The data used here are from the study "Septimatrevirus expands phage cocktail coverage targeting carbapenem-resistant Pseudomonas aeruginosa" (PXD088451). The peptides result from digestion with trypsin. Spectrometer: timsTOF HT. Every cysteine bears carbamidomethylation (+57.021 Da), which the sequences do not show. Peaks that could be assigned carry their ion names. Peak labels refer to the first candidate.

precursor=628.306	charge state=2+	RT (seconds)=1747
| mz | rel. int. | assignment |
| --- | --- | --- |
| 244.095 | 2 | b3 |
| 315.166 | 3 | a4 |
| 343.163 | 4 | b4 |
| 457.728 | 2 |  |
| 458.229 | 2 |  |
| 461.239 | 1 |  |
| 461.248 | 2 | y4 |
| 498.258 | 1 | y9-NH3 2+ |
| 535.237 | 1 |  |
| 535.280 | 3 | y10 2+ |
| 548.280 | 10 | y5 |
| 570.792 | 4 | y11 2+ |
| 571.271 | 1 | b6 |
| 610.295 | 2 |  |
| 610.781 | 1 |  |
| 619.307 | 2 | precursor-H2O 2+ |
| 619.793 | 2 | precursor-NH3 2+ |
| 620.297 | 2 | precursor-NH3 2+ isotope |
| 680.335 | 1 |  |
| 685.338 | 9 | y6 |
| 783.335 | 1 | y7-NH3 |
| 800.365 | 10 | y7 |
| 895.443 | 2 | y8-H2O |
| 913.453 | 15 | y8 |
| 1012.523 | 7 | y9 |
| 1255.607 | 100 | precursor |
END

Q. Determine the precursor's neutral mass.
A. Neutral mass: 1254.597 Da; formula: (m/z − 1.00728) × 2.

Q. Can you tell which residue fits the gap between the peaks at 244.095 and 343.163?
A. A gap of 99.068 fits valine (V), residue mass 99.068.

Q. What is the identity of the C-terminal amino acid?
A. R, arginine.

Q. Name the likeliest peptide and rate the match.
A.
1. DAGVLDHSASQR (very high, 99%)

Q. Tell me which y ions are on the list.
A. y4, y5, y6, y7, y8, y9, y10 and y11.

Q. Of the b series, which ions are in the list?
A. b3, b4 and b6.